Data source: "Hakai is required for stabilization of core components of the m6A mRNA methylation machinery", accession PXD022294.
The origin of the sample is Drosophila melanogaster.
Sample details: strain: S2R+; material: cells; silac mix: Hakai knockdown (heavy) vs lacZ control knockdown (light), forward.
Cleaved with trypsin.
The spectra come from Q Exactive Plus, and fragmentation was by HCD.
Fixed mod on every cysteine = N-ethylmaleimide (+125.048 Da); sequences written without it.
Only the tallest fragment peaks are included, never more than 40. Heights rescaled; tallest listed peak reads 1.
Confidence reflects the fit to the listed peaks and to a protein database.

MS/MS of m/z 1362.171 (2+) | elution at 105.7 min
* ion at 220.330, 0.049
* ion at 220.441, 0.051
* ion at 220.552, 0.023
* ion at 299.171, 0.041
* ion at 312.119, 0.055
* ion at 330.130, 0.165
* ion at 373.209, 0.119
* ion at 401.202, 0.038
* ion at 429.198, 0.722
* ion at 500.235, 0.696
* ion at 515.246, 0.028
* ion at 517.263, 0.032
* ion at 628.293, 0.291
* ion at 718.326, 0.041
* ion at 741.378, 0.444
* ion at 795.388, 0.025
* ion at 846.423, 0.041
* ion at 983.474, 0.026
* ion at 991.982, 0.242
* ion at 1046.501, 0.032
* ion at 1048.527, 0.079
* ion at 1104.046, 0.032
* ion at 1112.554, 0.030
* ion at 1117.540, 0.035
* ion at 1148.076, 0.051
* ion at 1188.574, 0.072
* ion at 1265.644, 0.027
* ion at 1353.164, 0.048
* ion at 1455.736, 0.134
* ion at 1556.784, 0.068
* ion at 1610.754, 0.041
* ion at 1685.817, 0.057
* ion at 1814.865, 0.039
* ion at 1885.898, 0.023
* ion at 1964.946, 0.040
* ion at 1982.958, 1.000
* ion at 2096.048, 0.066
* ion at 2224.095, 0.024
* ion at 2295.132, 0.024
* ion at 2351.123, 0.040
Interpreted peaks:
299.171: internal-VAQ
312.119: b3-H2O
330.130: b3
373.209: y3
401.202: a4
429.198: b4
500.235: b5
628.293: b6
718.326: y6
741.378: b7
846.423: y7
983.474: y19-NH3 2+
991.982: y19 2+
1046.501: y9
1048.527: y20 2+
1104.046: y21-NH3 2+
1112.554: y21 2+
1117.540: y10
1148.076: y22 2+
1188.574: y11
1353.164: precursor-H2O 2+
1455.736: y14
1556.784: y15
1685.817: y16
1814.865: y17
1885.898: y18
1964.946: y19-H2O
1982.958: y19
2096.048: y20
2224.095: y21
2295.132: y22
2351.123: b23
ID: [Acetyl]-ASEVAQIPAEETPAVAAAEKSEEPEK (confidence 99%)
Molecular formula: C116H187N29O46
Monoisotopic mass: 2722.3185 Da
Explained intensity: 95%
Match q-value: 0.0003
Precursor neutral mass: 2722.327 Da